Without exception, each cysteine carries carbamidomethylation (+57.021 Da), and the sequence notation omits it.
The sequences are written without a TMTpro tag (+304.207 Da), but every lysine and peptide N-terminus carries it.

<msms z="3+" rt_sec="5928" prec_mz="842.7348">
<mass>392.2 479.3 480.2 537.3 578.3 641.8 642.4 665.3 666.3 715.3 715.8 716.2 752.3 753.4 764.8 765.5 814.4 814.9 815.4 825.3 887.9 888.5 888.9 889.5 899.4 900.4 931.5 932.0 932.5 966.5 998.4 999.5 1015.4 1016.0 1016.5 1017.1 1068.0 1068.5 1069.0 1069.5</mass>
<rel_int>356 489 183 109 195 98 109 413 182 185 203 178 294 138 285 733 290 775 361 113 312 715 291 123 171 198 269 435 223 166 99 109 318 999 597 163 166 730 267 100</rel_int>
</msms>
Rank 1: EACPELDYFVVFSSVSCGR, 90%
Mods: only the fixed ones
Formula: C105[13C]7H169N25[15N]2O35S2
Calculated monoisotopic mass: 2525.1891 Da
Precursor error: -2.6 ppm
Cleavages seen: 7 of 18
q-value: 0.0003
Taxon: Homo sapiens
Residues whose order the peaks leave open: E1-F9, C17-R19
What each peak is: 392.2 [y3], 479.3 [y4], 578.3 [y5], 752.3 [y7], 899.4 [y8], 998.4 [y9], 715.3 [b9++], 764.8 [b10++], 814.9 [b11++], 887.9 [b12++], 1068.0 [b16++], 1015.4 [b15-H2O++], 665.3 [y6 or b3], 931.5 [y16++ or b13++], 480.2 [y4 M+1], 753.4 [y7 M+1]

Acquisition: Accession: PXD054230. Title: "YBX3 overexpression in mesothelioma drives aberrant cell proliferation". The sample analysed here came from Homo sapiens. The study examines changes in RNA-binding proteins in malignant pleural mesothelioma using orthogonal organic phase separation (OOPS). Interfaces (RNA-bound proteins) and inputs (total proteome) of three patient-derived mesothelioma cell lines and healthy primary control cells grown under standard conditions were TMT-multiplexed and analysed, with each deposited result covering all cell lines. Protease: trypsin. The mass spectrometer used was Orbitrap Fusion Lumos, with CID as the fragmentation method. The fragment scans are low resolution (about ±0.5 m/z).